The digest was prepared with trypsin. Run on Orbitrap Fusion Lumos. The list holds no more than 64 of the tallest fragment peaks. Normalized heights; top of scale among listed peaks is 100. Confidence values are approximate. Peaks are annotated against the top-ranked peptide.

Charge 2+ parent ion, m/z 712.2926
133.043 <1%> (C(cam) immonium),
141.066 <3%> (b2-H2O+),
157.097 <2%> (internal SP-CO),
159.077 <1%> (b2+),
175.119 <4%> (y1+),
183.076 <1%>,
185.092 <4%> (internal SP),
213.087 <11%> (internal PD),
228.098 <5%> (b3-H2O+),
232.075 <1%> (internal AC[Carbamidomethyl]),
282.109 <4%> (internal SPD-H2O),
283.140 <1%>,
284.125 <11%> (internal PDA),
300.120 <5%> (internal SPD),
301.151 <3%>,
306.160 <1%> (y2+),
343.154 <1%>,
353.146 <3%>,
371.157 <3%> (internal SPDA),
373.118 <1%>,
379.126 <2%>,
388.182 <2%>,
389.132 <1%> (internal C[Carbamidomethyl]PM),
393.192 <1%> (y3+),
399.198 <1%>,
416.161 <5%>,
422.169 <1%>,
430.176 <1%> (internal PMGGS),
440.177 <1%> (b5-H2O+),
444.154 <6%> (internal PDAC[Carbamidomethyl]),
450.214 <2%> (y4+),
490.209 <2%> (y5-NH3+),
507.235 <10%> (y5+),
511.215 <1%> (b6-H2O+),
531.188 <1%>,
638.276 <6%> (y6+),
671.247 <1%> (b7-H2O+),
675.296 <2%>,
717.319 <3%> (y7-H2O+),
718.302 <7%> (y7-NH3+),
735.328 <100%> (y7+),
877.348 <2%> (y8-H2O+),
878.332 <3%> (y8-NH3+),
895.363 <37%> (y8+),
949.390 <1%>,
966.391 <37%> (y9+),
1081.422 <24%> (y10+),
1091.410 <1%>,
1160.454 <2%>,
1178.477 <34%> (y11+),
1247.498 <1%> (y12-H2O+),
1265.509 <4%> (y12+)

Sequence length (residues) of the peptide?
14 residues.

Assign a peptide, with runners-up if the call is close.
- GTSPDAC[Carbamidomethyl]PMGGSMR, 99%

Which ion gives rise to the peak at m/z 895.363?
m/z 895.363 is labelled y8+, which refers to the last 8 residues (CPMGGSMR), charge 1+.